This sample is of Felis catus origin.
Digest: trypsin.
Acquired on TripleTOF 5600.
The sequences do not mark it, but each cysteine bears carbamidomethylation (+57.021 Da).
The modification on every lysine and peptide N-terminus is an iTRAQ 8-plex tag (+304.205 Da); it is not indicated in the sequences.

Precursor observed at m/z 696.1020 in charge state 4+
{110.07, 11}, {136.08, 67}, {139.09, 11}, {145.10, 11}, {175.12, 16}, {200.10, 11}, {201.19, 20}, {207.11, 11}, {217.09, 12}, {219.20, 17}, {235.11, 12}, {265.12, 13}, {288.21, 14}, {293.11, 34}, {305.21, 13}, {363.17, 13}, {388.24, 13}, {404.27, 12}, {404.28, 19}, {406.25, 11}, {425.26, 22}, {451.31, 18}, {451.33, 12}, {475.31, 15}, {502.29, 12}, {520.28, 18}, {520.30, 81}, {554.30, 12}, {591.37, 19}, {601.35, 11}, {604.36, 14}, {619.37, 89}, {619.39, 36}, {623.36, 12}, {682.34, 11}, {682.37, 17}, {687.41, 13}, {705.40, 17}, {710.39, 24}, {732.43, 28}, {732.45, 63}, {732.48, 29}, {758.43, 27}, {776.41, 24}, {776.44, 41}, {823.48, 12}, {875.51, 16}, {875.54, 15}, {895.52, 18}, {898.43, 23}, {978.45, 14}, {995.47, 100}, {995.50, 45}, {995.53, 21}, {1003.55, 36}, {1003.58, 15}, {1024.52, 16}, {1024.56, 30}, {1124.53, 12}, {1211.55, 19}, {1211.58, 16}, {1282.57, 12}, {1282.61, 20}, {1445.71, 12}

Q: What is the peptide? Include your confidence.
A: TNVLYELAQYASEPSEQEHLR, very high

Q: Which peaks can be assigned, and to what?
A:
619.37 b3+
520.30 b2+
136.08 imm(Y)
732.45 b4+
995.50 y8+
293.11 int. YE
1024.56 b6+
898.43 y7+
425.26 y3+
1282.61 y11+
591.37 a3+
895.52 b5+
682.37 y5+
175.12 y1+
1211.58 y10+
978.45 y8-NH3+
288.21 y2+
265.12 int. YE-CO
363.17 int. AQY
305.21 whole tag
502.29 b2-H2O+
1124.53 y9+
235.11 int. YA
554.30 y4+
207.11 int. YA-CO
110.07 imm(H)
200.10 int. AQ
406.25 b1+